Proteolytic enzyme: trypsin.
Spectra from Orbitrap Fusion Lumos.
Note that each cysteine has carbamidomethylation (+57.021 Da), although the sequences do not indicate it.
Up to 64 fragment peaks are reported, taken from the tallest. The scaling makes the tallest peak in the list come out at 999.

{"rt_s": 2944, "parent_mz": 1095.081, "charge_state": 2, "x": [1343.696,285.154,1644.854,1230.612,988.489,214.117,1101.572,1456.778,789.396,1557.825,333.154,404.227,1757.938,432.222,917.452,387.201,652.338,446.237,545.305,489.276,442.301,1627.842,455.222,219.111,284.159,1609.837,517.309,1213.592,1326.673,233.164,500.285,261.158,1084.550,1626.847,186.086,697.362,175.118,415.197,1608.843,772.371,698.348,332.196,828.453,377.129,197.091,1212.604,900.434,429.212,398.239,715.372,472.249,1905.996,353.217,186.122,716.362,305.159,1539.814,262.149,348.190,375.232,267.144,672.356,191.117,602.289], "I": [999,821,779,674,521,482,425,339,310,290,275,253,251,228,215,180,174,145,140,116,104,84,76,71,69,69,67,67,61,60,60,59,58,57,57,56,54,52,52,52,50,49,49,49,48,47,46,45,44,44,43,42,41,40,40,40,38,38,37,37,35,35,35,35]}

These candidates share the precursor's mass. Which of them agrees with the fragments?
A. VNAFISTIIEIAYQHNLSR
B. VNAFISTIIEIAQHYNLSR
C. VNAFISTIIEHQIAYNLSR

B
Matching b and y ions: 18 for A, 20 for B and 17 for C.

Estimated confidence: very high, 99%
Peak annotations: 175.118 -> y1+ | 262.149 -> y2+ | 375.232 -> y3+ | 489.276 -> y4+ | 652.338 -> y5+ | 789.396 -> y6+ | 917.452 -> y7+ | 988.489 -> y8+ | 1101.572 -> y9+ | 1230.612 -> y10+ | 1343.696 -> y11+ | 672.356 -> y11++ | 1456.778 -> y12+ | 1557.825 -> y13+ | 1644.854 -> y14+ | 1757.938 -> y15+ | 214.117 -> b2+ | 285.154 -> b3+ | 432.222 -> b4+ | 545.305 -> b5+ | 472.249 -> y4-NH3+ | 772.371 -> y6-NH3+ | 900.434 -> y7-NH3+ | 1084.550 -> y9-NH3+ | 1212.604 -> y10-H2O+ | 1213.592 -> y10-NH3+ | 1326.673 -> y11-NH3+ | 1539.814 -> y13-H2O+ | 1626.847 -> y14-H2O+ | 1627.842 -> y14-NH3+ | 197.091 -> b2-NH3+ | 267.144 -> b3-H2O+ | 415.197 -> b4-NH3+ | 715.372 -> b7-H2O+ | 716.362 -> b7-NH3+ | 828.453 -> b8-H2O+ | 186.122 -> a2+ | 404.227 -> a4+ | 517.309 -> a5+ | 186.086 -> internal NA | 191.117 -> internal AF-CO | 219.111 -> internal AF | 233.164 -> internal FI-CO | 261.158 -> internal FI | 332.196 -> internal AFI | 333.154 -> internal NAF | 348.190 -> internal FIS | 446.237 -> internal NAFI